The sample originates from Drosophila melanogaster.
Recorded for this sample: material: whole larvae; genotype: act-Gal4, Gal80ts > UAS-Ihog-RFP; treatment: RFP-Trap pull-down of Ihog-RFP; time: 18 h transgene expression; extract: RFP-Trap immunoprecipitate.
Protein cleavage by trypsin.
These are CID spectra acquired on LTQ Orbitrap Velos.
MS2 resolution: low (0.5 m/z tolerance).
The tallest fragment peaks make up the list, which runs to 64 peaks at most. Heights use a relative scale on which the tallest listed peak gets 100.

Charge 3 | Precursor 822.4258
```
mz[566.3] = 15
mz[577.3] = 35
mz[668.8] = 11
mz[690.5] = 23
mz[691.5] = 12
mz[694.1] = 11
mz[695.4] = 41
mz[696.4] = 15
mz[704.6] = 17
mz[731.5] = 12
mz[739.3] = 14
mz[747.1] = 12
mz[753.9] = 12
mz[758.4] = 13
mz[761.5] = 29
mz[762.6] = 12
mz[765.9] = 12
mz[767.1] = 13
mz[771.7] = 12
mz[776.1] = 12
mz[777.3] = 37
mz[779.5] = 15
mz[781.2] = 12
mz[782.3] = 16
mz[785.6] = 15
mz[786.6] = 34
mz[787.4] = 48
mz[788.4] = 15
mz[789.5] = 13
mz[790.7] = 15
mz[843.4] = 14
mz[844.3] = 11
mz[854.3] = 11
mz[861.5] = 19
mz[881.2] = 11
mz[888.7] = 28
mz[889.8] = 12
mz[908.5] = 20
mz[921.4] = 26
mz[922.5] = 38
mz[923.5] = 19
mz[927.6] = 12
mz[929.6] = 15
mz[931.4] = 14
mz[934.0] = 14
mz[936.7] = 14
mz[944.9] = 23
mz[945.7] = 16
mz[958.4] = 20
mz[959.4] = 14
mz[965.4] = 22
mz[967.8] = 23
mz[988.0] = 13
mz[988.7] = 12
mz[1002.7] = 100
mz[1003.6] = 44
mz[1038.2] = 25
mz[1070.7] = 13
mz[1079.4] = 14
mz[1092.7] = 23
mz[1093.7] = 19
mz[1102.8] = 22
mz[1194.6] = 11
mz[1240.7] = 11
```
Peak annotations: none
Suggested sequence: unidentified
Measured neutral mass: 2464.256 Da